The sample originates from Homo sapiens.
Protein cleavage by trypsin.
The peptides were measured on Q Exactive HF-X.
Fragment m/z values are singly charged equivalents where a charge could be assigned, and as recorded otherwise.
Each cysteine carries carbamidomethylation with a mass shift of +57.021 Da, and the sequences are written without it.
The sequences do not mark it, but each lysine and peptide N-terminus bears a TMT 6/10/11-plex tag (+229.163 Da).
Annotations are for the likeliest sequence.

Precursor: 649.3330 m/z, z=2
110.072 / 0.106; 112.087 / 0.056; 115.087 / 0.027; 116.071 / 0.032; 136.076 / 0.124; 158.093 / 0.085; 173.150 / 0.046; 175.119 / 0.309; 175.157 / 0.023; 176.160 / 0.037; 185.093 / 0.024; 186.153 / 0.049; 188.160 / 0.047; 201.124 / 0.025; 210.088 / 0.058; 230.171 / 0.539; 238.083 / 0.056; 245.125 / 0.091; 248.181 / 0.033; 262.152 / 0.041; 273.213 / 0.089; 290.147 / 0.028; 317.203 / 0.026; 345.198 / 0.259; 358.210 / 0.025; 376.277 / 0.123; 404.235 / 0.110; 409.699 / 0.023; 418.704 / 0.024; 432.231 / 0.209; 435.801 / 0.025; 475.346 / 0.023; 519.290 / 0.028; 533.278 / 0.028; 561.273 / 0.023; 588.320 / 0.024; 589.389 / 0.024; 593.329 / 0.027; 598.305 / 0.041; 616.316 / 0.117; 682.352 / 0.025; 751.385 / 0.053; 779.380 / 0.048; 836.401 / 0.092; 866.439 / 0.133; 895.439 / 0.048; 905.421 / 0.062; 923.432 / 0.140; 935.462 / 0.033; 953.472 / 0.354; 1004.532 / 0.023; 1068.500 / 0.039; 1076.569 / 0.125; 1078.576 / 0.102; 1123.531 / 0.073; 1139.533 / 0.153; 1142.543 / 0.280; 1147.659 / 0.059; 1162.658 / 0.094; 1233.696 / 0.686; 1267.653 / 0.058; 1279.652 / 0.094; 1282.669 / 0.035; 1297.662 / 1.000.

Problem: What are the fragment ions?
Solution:
m/z 175.119: y1 +R
m/z 262.152: y2 +S
m/z 519.290: y5 +GSL
m/z 682.352: y6 +Y
m/z 866.439: y8 +PS
m/z 953.472: y9 +S
m/z 345.198: b1 +D
m/z 432.231: b2 +S
m/z 616.316: b4 +PS
m/z 779.380: b5 +Y
m/z 836.401: b6 +G
m/z 923.432: b7 +S
m/z 158.093: y1-NH3
m/z 245.125: y2-NH3
m/z 358.210: y3-NH3
m/z 935.462: y9-H2O
m/z 598.305: b4-H2O
m/z 905.421: b7-H2O
m/z 317.203: a1
m/z 404.235: a2
m/z 588.320: a4
m/z 751.385: a5
m/z 895.439: a7
m/z 1297.662: precursor
m/z 112.087: R-NH3 immonium
m/z 136.076: Y immonium
m/z 230.171: cleaved tag

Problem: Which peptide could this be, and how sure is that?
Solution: DSPSYGSLSR (confidence 0.99)

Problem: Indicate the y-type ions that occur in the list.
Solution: y1, y2, y5, y6, y8 and y9.

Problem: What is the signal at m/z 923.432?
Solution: The m/z 923.432 peak is b7, meaning the first 7 residues (DSPSYGS), charge 1+.

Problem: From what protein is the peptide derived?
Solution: Splicing regulator ARVCF (ARVCF, O00192), residues 197 to 206.